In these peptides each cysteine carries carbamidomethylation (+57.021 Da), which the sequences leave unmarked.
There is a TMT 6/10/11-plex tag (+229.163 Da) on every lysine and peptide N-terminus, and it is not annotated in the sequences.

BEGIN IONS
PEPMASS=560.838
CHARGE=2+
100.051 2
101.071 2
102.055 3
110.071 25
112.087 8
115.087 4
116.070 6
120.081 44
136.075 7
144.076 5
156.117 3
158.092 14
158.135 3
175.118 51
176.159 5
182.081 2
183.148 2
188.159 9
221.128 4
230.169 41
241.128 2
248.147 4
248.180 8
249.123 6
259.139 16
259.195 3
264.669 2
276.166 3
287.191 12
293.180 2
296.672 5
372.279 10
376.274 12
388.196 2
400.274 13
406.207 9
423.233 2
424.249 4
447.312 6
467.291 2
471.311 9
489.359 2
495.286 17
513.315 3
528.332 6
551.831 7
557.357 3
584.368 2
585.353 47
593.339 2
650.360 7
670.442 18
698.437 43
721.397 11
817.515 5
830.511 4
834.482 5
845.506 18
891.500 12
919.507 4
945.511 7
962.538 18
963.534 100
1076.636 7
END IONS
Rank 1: GLAGGIFTR, confident
PTMs: only the fixed ones | Calculated monoisotopic mass: 1119.6603 Da | Share of listed intensity explained: 58% | Backbone bonds with an ion: 8 of 8 | Protein match: Aldehyde dehydrogenase domain-containing protein (NEMVEDRAFT_v1g192075, A7SPJ4) | Location: 389-397 | Species: Nematostella vectensis | Order not shown by the fragments: none
Explained peaks:
- immonium R-NH3, 112.087
- immonium F, 120.081
- y1-NH3, 158.092
- y1, 175.118
- FT-CO internal, 221.128
- intact tag, 230.169
- FT internal, 249.123
- y2-NH3, 259.139
- a1, 259.195
- y2, 276.166
- b1, 287.191
- a2, 372.279
- b2, 400.274
- y3-NH3, 406.207
- y3, 423.233
- b3, 471.311
- b4, 528.332
- p-H2O 2+, 551.831
- a5, 557.357
- b5, 585.353
- y5, 593.339
- y6, 650.360
- a6, 670.442
- b6, 698.437
- y7, 721.397
- a7, 817.515
- y8, 834.482
- b7, 845.506

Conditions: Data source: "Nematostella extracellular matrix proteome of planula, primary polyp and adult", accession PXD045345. The sample derives from Nematostella vectensis. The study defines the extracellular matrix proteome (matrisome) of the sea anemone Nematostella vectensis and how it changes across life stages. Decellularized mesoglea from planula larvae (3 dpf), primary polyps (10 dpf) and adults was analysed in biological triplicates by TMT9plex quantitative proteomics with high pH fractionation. The sample: material: decellularized mesoglea (extracellular matrix). Digestion of the proteins employed trypsin. Mass spectrometer: Q Exactive.